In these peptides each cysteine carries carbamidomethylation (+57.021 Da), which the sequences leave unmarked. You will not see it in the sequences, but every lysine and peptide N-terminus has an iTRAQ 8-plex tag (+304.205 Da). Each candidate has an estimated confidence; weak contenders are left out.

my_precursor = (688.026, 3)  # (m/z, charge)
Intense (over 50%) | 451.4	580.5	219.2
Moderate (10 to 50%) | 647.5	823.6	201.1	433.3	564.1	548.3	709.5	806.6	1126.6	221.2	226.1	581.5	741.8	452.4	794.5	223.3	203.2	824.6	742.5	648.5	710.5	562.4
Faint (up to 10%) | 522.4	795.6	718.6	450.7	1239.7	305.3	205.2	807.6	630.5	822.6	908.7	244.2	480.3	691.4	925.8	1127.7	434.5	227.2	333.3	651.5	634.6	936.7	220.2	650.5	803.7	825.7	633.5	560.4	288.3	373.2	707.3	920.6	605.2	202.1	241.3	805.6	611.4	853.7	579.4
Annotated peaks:
  451.4 y1
  580.5 y2
  709.5 y3
  823.6 y4
  936.7 y5
  433.3 b1
  548.3 b2
  647.5 b3
  794.5 b4
  908.7 b5
  1126.6 b6
  564.1 b6++
  1239.7 b7
  741.8 b9++
  562.4 y2-H2O
  691.4 y3-H2O
  805.6 y4-H2O
  630.5 b3-NH3
  611.4 b7-H2O++
  452.4 y1 M+1
  581.5 y2 M+1
  648.5 b3 M+1
  710.5 y3 M+1
  795.6 b4 M+1
  824.6 y4 M+1
  1127.7 b6 M+1
Assignment: QDVFNW[Dioxidation]LNEEK
Assignment confidence: probable
Monoisotopic mass: 2061.0628 Da; Protein match: Protein phosphatase 6, regulatory subunit 1 (Ppp6r1, A0ABK0LTU6); Precursor neutral mass: 2061.056 Da; Stretches of unproven order: none

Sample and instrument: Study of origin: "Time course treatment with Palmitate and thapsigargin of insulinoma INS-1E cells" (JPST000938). Sample species: Rattus rattus. Proteins were subjected to digestion with trypsin. Acquired on LTQ Orbitrap Velos with CID. MS2 resolution: low (0.5 m/z tolerance).